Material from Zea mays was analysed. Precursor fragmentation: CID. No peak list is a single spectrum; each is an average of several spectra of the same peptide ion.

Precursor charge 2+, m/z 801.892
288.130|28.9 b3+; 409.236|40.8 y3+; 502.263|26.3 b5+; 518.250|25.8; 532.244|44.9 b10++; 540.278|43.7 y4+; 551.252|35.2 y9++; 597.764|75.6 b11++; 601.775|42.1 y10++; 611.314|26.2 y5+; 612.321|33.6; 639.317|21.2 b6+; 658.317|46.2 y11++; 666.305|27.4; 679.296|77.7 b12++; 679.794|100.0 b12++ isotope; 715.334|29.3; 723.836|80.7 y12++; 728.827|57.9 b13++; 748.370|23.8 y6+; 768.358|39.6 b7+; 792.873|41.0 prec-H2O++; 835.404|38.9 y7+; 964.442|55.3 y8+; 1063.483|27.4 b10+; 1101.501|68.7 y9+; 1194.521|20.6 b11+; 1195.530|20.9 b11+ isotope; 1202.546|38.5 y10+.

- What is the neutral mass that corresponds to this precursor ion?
  (m/z − 1.00728) × 2 = 1601.769 Da.

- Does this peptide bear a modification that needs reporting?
  No, nothing to report.

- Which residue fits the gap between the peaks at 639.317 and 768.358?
  Measured gap 129.041 versus residue mass 129.043: a match to glutamate (E).

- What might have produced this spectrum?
  GVMLTHESHAMYVK
How sure: confident